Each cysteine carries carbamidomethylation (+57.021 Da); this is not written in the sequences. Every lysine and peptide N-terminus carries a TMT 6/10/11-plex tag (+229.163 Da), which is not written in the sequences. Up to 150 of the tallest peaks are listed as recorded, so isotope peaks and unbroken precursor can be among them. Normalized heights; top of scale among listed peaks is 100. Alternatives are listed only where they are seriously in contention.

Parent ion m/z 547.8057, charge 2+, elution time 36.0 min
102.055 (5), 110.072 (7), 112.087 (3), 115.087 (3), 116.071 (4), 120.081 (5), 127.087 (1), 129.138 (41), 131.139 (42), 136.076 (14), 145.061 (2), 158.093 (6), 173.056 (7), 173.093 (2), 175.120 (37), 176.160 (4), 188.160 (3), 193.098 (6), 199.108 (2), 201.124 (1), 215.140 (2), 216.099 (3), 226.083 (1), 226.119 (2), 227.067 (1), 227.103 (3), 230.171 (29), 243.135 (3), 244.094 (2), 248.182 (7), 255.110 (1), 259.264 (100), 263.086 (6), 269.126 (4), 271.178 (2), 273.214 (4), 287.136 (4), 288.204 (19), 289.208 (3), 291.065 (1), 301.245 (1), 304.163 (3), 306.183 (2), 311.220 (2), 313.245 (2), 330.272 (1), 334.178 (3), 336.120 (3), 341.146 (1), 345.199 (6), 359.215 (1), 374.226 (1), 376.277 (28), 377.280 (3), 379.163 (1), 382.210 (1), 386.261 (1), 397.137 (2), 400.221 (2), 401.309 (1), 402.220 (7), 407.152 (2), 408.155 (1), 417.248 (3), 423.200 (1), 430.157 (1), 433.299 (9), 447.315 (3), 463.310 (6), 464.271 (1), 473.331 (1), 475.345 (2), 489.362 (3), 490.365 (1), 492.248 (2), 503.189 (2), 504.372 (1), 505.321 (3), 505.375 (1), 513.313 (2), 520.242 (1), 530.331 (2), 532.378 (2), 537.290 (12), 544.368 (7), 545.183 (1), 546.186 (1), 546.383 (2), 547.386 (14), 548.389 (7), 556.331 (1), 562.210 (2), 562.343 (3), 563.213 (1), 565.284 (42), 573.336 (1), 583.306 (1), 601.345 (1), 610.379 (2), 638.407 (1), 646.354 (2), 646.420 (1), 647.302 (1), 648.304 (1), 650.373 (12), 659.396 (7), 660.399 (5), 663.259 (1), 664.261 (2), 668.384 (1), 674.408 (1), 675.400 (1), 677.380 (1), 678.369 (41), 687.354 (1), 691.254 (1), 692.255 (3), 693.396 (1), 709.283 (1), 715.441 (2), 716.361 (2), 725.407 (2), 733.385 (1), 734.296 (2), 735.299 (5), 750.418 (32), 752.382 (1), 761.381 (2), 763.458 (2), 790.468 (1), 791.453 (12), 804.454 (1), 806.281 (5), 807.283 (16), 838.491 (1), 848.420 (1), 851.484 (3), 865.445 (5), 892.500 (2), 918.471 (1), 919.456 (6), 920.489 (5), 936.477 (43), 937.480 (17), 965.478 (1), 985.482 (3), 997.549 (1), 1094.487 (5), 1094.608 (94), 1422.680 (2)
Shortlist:
* DGYIIER 99%
Modifications: only the fixed ones
Elemental formula: C46[13C]4H80N11[15N]O15
Monoisotopic mass: 1093.5971 Da
Intensity explained: 48%
Bond coverage: 6 of 6
Protein's organism: Bacillus subtilis
Fragment matches: 102.055 (imm E), 112.087 (imm R-NH3), 129.138 (tag reporter), 131.139 (tag reporter), 136.076 (imm Y), 158.093 (y1-NH3), 175.120 (y1), 230.171 (intact tag), 287.136 (y2-NH3), 304.163 (y2), 334.178 (int. GYI), 345.199 (b1), 374.226 (a2), 400.221 (y3-NH3), 402.220 (b2), 417.248 (y3), 530.331 (y4), 537.290 (a3), 565.284 (b3), 650.373 (a4), 678.369 (b4), 693.396 (y5), 733.385 (y6-NH3), 750.418 (y6), 763.458 (a5), 791.453 (b5), 892.500 (a6), 920.489 (b6), 1094.608 (parent)

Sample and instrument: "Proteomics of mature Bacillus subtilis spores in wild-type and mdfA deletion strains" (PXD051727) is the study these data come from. Taxon: Bacillus subtilis PY79. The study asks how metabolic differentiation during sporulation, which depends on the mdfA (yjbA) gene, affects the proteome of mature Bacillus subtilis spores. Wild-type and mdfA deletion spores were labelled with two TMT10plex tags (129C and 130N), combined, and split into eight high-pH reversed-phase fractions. The sample: strain: PY79; material: mature spores; extract: high pH reversed-phase peptide fraction; fraction: 1. Digestion enzyme: trypsin. Instrument used: Orbitrap Fusion.